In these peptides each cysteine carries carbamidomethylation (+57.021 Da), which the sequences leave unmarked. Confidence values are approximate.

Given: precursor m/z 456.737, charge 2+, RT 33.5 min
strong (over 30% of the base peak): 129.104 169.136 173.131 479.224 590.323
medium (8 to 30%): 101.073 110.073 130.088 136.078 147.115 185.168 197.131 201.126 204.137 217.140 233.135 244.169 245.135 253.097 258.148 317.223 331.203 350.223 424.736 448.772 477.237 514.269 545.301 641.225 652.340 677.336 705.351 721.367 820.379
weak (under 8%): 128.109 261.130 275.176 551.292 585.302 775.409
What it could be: {"M[Oxidation]LTFEQK": 0.99}
Modifications: oxidation on M1
Monoisotopic mass: 911.4423 Da
Share of listed intensity explained: 25%
Cleavages seen: 4 of 6
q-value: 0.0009
Neutral mass: 911.459 Da
What each peak is: 147.12 = y1; 275.18 = y2; 551.29 = y4; 652.34 = y5; 261.13 = b2; 129.10 = y1-H2O; 130.09 = y1-NH3; 258.15 = y2-NH3; 197.13 = b2-CH4SO; 233.14 = a2; 424.74 = parent-CH4SO++; 101.07 = Imm-Q

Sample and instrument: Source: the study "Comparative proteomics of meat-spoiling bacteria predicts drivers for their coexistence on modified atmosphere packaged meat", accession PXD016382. Experimental condition: material: bacterial cells; medium: meat simulation medium; time: exponential growth phase. Digest: trypsin. The spectra come from Q Exactive HF-X, and fragmentation was by HCD.